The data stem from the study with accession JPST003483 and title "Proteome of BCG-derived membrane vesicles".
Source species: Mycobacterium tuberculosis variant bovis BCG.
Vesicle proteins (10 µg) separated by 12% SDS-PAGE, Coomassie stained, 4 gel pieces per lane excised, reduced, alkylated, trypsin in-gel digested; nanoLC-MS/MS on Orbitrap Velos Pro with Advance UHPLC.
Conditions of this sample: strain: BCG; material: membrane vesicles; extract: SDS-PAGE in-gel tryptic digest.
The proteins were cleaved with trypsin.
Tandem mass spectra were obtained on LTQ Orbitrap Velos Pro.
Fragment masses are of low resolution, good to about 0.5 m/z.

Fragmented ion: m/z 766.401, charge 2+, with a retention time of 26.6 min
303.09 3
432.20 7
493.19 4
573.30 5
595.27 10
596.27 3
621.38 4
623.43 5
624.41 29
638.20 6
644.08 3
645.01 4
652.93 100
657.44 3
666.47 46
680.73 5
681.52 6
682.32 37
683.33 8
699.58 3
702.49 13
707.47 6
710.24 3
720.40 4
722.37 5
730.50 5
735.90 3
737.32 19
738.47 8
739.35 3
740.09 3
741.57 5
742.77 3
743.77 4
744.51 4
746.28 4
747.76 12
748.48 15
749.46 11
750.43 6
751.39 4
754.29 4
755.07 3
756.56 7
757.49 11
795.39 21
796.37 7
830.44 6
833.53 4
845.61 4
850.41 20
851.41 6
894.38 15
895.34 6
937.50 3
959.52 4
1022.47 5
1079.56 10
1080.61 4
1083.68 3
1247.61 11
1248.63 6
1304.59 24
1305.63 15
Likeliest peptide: [Carbamidomethyl]-AVGPAGQVISYEQR
ID confidence: 70%
Other possibilities: other (30%)
Peaks accounted for: y2 = 303.09, y3 = 432.20, y4 = 595.27, y5 = 682.32, y6 = 795.39, y7 = 894.38, y8 = 1022.47, y9 = 1079.56, y11 = 1247.61, y11^2+ = 624.41, y12 = 1304.59, y12^2+ = 652.93, y13^2+ = 702.49, b7 = 638.20, b8 = 737.32, b9 = 850.41, b10 = 937.50, b7-17 = 621.38, b8-17 = 720.40, p-18^2+ = 757.49, y4 isotope = 596.27, y5 isotope = 683.33, b8 isotope = 738.47, y6 isotope = 796.37, b9 isotope = 851.41, y7 isotope = 895.34, y9 isotope = 1080.61, y11 isotope = 1248.63, y12 isotope = 1305.63